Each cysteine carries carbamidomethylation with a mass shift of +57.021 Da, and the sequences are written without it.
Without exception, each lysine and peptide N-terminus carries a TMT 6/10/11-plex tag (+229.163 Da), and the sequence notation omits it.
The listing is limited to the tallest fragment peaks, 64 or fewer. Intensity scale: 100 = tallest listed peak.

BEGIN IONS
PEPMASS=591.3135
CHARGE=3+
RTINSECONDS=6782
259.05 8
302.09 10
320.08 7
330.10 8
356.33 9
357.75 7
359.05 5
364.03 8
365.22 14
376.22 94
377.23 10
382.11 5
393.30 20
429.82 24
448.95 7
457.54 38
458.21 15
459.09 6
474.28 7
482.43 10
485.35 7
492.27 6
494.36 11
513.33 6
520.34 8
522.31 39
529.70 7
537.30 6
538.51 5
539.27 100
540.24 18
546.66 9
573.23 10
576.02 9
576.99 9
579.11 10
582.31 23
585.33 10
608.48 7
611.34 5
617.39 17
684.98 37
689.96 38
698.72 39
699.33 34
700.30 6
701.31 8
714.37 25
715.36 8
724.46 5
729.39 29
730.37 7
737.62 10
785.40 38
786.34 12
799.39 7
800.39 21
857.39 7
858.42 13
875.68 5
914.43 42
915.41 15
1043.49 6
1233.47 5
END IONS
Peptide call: NLQEAEEW(+3.99)YK (90%)
PTMs: oxidation to kynurenine on W8
Elemental formula: C74[13C]8H124N16[15N]2O25
Theoretical neutral mass: 1770.9194 Da
Mass error: -0.4 ppm
Intensity explained: 66%
Cleavages seen: 7 of 9
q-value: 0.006
Precursor neutral mass: 1770.919 Da
Order not shown by the fragments: N1-Q3
Peaks accounted for: {"365.22": "y3++", "376.22": "y1", "377.23": "y1 M+1", "393.30": "b5++", "429.82": "y4++", "457.54": "b6++", "485.35": "y5-H2O++", "494.36": "y5++", "513.33": "b7-H2O++", "522.31": "b7++", "529.70": "y6++", "539.27": "y2", "540.24": "y2 M+1", "585.33": "b3", "617.39": "b8++", "689.96": "b9-H2O++", "698.72": "b9++", "714.37": "b4", "715.36": "b4 M+1", "729.39": "y3", "730.37": "y3 M+1", "785.40": "b5", "786.34": "b5 M+1", "858.42": "y4", "914.43": "b6", "915.41": "b6 M+1", "1043.49": "b7", "1233.47": "b8"}

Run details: Derived from Mus musculus. The enzyme used for digestion was trypsin. Fragmentation was carried out by CID, with Orbitrap Fusion Lumos as the instrument. The fragment scans are low resolution (about ±0.5 m/z).